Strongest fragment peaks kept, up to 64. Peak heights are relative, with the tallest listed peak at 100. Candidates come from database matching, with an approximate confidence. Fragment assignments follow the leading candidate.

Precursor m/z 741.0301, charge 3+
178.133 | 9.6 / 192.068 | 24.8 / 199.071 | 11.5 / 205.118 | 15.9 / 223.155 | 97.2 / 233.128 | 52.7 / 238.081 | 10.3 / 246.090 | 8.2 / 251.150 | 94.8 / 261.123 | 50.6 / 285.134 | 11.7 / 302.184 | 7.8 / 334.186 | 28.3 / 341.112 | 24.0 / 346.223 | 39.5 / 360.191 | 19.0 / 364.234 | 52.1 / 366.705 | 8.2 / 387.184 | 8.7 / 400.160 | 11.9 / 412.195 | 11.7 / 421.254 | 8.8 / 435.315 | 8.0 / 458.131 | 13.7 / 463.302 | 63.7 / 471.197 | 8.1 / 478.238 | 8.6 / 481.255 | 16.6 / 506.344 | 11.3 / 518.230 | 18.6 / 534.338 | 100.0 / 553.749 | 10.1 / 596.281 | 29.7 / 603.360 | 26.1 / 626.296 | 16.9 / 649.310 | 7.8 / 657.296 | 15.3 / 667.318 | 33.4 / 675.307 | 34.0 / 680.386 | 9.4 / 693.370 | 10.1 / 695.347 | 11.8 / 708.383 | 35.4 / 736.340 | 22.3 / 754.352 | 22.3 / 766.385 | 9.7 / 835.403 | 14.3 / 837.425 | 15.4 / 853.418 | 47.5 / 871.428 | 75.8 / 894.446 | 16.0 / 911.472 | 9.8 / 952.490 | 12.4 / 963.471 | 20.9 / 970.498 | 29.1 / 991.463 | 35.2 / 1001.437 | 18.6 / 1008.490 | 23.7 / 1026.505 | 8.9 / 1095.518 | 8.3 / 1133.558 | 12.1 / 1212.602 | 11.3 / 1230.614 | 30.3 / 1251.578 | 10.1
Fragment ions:
205.118 → y2
223.155 → a2
233.128 → PY-CO internal
246.090 → AC[+71.0371] internal
251.150 → b2
261.123 → PY internal
285.134 → HF internal
334.186 → PVH internal
346.223 → b3-H2O
360.191 → PYV internal
364.234 → b3
400.160 → HFD internal
458.131 → C[+71.0371]EGN[-17.0265] internal
463.302 → b4
471.197 → HFDA internal
481.255 → PVHF internal
506.344 → a5
534.338 → b5
596.281 → PVHFD internal
626.296 → b11^2
657.296 → y6-H2O
667.318 → b12-NH3^2
675.307 → y6
680.386 → a6
693.370 → PYVPVH internal
708.383 → b6
837.425 → b7
853.418 → y8-H2O
871.428 → y8
894.446 → b8
952.490 → y9-H2O
963.471 → a9
970.498 → y9
991.463 → b9
1133.558 → y10
1212.602 → y11-H2O
1230.614 → y11
1251.578 → b11
Possible identities: {"HIIVAC[+71.0371]EGN[-17.0265]PYVPVHFDASV": "75%", "anything else": "25%"}
Measured neutral mass: 2220.068 Da

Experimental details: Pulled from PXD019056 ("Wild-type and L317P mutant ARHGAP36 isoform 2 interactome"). The specimen is from Mus musculus. The sample: strain: NIH-3T3; material: fibroblast cells; treatment: retroviral transduction of ARHGAP36-LAP; time: 24 hours after transduction; medium: DMEM with 10% calf serum; extract: LAP tandem affinity purification (anti-GFP and S-protein beads), on-bead digest. Digested with trypsin.